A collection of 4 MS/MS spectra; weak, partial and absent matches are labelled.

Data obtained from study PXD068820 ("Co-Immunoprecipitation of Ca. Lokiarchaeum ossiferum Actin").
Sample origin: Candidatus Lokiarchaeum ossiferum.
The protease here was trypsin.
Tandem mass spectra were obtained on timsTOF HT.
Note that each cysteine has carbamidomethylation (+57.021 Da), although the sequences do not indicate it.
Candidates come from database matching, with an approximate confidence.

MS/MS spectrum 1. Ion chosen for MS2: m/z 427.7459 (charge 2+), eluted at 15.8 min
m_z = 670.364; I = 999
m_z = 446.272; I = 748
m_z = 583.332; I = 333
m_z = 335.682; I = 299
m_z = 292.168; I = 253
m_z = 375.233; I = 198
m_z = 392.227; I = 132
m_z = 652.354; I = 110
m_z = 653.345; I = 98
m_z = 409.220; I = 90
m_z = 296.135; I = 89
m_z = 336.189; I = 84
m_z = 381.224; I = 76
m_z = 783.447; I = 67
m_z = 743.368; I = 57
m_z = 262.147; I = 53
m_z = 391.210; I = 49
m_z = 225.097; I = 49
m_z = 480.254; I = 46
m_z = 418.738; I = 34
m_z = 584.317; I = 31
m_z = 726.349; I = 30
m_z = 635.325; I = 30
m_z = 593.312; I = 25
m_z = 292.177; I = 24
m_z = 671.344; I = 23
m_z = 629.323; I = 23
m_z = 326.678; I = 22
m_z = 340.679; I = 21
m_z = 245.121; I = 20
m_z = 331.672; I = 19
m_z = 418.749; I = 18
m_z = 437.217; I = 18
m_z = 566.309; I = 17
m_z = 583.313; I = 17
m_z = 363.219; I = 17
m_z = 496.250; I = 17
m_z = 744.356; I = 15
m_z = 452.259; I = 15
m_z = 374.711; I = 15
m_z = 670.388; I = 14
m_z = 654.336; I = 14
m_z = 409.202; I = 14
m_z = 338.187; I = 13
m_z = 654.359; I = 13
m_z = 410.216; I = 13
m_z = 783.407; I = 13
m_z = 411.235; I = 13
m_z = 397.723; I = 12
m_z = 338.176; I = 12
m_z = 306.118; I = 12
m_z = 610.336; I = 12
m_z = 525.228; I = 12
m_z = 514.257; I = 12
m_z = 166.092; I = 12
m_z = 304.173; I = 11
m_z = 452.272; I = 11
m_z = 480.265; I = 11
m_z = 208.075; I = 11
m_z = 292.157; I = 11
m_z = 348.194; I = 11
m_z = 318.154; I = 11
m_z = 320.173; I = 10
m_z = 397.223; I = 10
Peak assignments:
- y2 +SR, 262.147
- y3 +I, 375.233
- y4 +A, 446.272
- y5 +H, 583.332
- y5++, 292.168
- y6 +S, 670.364
- y6++, 335.682
- y7 +L, 783.447
- y7++, 392.227
- b4, 409.220
- b5 +A, 480.254
- y2-NH3, 245.121
- y5-NH3, 566.309
- y6-H2O, 652.354
- y6-NH3, 653.345
- y6-H2O++, 326.678
- b4-H2O, 391.210
- a4, 381.224
- a5, 452.259
- precursor-H2O++, 418.738
- SH internal, 225.097
- SHA internal, 296.135
Likeliest peptide: ALSHAISR, 99%
Theoretical neutral mass: 853.4770 Da
From protein: Actin, cytoplasmic 2 (NEF87_003313, A0ABY6HUK8)

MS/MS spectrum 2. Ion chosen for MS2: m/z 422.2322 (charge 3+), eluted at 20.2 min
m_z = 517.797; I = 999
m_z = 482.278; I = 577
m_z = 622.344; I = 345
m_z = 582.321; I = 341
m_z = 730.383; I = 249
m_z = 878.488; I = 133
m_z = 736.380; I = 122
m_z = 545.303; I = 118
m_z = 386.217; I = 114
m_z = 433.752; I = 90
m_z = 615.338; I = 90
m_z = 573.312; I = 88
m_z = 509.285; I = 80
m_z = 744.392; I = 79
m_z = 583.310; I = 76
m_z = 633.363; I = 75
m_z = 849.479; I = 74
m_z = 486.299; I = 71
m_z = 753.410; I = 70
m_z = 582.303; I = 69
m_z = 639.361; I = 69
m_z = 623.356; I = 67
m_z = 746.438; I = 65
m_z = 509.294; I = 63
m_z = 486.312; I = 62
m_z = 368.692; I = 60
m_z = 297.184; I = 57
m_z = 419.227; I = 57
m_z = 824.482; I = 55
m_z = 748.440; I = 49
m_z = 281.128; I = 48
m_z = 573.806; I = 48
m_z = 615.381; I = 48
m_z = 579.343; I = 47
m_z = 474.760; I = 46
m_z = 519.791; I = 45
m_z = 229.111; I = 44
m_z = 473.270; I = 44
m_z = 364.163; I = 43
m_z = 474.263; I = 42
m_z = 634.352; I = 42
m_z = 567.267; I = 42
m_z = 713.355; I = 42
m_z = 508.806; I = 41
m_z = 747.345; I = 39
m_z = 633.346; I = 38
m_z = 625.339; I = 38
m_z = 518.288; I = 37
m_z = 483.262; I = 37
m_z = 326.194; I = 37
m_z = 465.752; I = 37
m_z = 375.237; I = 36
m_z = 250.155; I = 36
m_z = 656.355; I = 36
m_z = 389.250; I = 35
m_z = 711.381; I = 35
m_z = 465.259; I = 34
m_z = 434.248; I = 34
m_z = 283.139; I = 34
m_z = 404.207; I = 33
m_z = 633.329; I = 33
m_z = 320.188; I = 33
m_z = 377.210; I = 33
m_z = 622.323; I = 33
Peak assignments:
- y3 +PNR, 386.217
- y5++ +PR, 320.188
- y6 +N, 753.410
- y6++, 377.210
- y7++ +L, 433.752
- y8++ +P, 482.278
- y9++ +A, 517.797
- y10++ +E, 582.321
- y5-NH3, 622.344
- y6-NH3, 736.380
- y6-NH3++, 368.692
- y9-NH3++, 509.285
- y10-H2O++, 573.312
- y10-NH3++, 573.806
- NPRP internal, 465.259
Likeliest peptide: TEAPLNPRPNR, 99%
Theoretical neutral mass: 1263.6684 Da
From protein: Actin, cytoplasmic 2 (NEF87_003313, A0ABY6HUK8)

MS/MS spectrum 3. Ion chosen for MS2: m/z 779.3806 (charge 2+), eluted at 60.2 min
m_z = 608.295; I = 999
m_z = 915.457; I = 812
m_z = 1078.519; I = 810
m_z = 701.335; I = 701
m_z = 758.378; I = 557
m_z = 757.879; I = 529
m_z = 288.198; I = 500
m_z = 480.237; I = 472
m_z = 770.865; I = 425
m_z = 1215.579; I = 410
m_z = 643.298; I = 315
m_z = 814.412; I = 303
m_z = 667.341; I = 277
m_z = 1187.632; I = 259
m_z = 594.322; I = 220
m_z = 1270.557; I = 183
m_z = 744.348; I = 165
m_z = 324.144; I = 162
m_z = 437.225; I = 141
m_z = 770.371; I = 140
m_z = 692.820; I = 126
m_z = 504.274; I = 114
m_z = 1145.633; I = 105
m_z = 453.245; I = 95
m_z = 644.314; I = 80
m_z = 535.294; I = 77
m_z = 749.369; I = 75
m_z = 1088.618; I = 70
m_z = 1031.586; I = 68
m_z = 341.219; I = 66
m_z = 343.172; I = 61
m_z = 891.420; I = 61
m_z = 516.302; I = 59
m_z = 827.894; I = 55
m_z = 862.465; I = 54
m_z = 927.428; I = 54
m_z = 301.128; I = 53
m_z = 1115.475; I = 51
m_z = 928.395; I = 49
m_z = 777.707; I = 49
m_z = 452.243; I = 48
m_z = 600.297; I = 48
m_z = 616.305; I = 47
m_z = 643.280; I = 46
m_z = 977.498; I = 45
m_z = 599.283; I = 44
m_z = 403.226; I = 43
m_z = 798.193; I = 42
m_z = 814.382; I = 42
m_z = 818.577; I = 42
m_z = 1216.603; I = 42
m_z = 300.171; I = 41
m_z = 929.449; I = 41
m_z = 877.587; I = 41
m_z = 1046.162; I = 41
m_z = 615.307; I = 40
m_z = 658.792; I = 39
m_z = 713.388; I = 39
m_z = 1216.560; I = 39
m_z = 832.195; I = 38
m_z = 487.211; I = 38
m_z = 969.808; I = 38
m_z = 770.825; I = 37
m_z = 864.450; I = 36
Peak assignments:
- y2 +LR, 288.198
- y3 +D, 403.226
- y4 +T, 504.274
- y5 +Y, 667.341
- y6 +F, 814.412
- y7 +T, 915.457
- y8 +Y, 1078.519
- y9 +H, 1215.579
- y9++, 608.295
- y10++ +W, 701.335
- b2 +[Carbamyl]-IW, 343.172
- b3 +H, 480.237
- b4 +Y, 643.298
- b5 +T, 744.348
- b6 +F, 891.420
- b9 +YTD, 1270.557
- y9-H2O++, 599.283
- y10-NH3++, 692.820
- a3, 452.243
- a4, 615.307
- precursor-H2O++, 770.371
- precursor-NH3++, 770.865
- HY internal, 301.128
- WH internal, 324.144
- WHY internal, 487.211
Likeliest peptide: [Carbamyl]-IWHYTFYTDLR, 80%; another sequence or form, 20%

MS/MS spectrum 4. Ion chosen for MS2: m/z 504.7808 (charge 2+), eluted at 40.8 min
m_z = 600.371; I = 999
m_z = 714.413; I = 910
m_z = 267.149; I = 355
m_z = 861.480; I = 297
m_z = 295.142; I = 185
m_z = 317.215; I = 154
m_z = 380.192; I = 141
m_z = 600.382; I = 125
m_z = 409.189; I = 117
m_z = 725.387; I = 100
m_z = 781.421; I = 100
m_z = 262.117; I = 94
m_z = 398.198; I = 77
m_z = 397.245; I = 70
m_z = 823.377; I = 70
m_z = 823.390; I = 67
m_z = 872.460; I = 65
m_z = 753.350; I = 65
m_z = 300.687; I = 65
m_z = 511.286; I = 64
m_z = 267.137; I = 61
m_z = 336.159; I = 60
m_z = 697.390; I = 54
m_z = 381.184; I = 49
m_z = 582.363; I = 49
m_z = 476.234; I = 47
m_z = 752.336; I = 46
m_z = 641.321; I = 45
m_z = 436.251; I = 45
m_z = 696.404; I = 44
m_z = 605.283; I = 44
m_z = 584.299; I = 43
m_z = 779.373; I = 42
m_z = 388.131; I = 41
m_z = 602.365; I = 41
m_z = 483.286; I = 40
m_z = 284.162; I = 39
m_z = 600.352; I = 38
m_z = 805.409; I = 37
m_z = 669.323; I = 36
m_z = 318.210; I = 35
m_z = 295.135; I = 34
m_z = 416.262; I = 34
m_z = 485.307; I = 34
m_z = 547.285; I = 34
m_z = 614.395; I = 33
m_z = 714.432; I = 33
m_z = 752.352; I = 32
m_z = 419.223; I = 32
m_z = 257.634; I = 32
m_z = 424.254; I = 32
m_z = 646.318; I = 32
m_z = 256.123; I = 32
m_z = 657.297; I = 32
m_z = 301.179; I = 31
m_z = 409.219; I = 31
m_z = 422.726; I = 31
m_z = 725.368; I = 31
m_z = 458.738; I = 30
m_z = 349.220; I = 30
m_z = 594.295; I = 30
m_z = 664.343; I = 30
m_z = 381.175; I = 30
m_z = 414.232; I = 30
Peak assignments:
- y3 +IGK, 317.215
- y6 +PSV, 600.371
- y6++, 300.687
- y7 +N, 714.413
- y8 +F, 861.480
- b2 +FF, 295.142
- b3 +N, 409.189
- b7, 805.409
- y5-H2O, 485.307
- y6-H2O, 582.363
- y7-H2O, 696.404
- y7-NH3, 697.390
- y8-NH3++, 422.726
- a2, 267.149
- FN internal, 262.117
- PSVI internal, 397.245
- NPSV internal, 398.198
Likeliest peptide: FFNPSVIGK, 98%
Theoretical neutral mass: 1007.5440 Da
From protein: Actin, cytoplasmic 2 (NEF87_003313, A0ABY6HUK8)